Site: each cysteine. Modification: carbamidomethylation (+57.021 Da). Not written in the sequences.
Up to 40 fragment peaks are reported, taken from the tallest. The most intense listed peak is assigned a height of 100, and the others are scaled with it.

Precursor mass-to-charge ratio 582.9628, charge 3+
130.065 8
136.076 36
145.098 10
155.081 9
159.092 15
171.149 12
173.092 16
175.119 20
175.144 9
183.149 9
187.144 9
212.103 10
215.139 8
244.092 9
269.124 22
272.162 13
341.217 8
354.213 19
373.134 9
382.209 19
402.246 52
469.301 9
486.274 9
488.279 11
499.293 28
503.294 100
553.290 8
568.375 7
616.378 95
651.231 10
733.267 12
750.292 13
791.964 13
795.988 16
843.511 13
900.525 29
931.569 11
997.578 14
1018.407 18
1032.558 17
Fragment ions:
* 503.294 = y5
* 616.378 = y6
* 402.246 = y4
* 136.076 = immonium Y
* 900.525 = y10
* 499.293 = y11++
* 269.124 = PGGG internal
* 175.119 = y1
* 382.209 = PGGGI internal
* 1018.407 = b10
* 997.578 = y11
* 272.162 = ITG internal
* 750.292 = b6
* 843.511 = y9
* 733.267 = b6-NH3
* 651.231 = b5
* 212.103 = PGG internal
* 187.144 = IT-CO internal
* 373.134 = NEE internal
* 155.081 = PG internal
* 244.092 = NE internal
* 215.139 = IT internal
* 341.217 = GGII internal
What it could be: {"YDNEEVPGGGIITGIGR": "99%"}
Modified residues: none
Precursor mass error: +4.7 ppm
Cleavages seen: 9 of 16
Source protein: Methylcrotonoyl-CoA carboxylase beta chain, mitochondrial (MCCC2, Q9HCC0)
Neutral mass: 1745.867 Da
Residues whose order the peaks leave open: Y1-E5, G14-G16

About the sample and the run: The sample material stems from Homo sapiens. MS2 fragmentation method: HCD.